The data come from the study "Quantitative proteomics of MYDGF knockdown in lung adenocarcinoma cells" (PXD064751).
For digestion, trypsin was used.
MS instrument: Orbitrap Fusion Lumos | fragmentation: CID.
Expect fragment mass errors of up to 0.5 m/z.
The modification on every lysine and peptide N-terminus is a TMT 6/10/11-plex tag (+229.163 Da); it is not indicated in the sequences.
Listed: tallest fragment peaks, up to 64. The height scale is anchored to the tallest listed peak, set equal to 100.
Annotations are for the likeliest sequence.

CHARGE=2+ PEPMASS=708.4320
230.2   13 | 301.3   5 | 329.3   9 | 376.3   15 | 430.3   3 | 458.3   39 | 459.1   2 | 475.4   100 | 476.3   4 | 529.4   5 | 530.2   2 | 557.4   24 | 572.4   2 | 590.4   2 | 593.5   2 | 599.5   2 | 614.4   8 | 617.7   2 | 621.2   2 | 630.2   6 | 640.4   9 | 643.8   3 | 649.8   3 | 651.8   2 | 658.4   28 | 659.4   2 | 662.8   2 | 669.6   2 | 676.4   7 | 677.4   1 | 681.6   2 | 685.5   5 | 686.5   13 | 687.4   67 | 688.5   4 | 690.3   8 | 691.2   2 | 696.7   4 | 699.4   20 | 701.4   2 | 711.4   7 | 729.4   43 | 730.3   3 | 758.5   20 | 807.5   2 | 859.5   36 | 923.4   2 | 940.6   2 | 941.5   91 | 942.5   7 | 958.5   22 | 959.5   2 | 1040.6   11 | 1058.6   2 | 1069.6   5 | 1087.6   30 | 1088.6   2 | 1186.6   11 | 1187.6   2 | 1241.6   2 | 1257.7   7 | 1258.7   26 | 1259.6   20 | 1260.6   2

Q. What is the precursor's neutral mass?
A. A neutral mass of 1414.849 Da follows from (m/z − 1.00728) × 2.

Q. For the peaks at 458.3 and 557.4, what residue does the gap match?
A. The spacing of 99.1 matches valine (V), whose residue mass is 99.1.

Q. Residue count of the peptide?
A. 9 residues in total.

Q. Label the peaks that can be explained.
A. 301.3 is a1, 329.3 is b1, 376.3 is y1, 458.3 is b2, 459.1 is b2 M+1, 475.4 is y2, 476.3 is y2 M+1, 529.4 is a3, 557.4 is b3, 590.4 is y3, 640.4 is b4-H2O, 658.4 is b4, 659.4 is b4 M+1, 687.4 is y4, 688.5 is y4 M+1, 699.4 is parent-H2O++, 711.4 is b5-H2O, 729.4 is b5, 730.3 is b5 M+1, 758.5 is y5, 859.5 is y6, 923.4 is b7-H2O, 940.6 is y7-H2O, 941.5 is b7, 942.5 is b7 M+1, 958.5 is y7, 959.5 is y7 M+1, 1040.6 is b8, 1069.6 is y8-H2O, 1087.6 is y8, 1088.6 is y8 M+1

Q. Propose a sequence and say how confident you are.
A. VEVTAPDVK
Conf.: 0.99

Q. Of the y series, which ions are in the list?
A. y1, y2, y3, y4, y5, y6, y7 and y8.

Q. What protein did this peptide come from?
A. Protein AHNAK2 (AHNAK2, Q8IVF2), residues 1610 to 1618.